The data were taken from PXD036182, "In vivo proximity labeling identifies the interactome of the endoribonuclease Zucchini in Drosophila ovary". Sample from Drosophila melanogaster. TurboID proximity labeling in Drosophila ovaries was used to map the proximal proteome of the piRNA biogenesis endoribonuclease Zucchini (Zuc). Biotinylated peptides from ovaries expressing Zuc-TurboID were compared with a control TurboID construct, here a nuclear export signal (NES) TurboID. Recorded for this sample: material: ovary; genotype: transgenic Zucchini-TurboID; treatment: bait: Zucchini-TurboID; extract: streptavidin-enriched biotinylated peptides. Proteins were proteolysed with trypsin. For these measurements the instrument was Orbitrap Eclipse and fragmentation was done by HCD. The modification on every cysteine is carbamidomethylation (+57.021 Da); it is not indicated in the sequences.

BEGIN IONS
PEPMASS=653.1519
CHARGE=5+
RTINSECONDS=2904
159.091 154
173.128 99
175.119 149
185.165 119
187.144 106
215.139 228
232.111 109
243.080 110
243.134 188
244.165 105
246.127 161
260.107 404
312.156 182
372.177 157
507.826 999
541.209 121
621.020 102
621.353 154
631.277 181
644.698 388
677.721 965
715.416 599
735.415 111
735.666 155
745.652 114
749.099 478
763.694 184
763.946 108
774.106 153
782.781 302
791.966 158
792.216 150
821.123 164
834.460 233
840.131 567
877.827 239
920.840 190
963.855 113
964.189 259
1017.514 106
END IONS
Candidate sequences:
* VCIEELGDTTIVAFRNEGKDSRIATVVIR (secure)
Modifications: only the fixed ones
Formula: C140H237N41O46S
Monoisotopic mass: 3260.7187 Da
Precursor error: +1.3 ppm
Cleavages seen: 14 of 28
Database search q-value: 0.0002
Organism: Drosophila melanogaster
Neutral mass: 3260.723 Da
Order not fixed by the main ion series: V1-C2, F14-D20, S21-I28
What each peak is: 175.119 (y1), 187.144 (internal TI-CO), 215.139 (internal TI), 232.111 (a2), 243.134 (internal IE), 260.107 (b2), 372.177 (internal IEE), 507.826 (y9²⁺), 621.020 (y16³⁺), 621.353 (y16³⁺ M+1), 631.277 (b5), 644.698 (y17³⁺), 677.721 (y18³⁺), 715.416 (y19³⁺), 749.099 (y20³⁺), 782.781 (y21³⁺), 821.123 (y22³⁺), 840.131 (y23³⁺), 877.827 (y24³⁺), 920.840 (y25³⁺), 963.855 (y26³⁺), 964.189 (y26³⁺ M+1)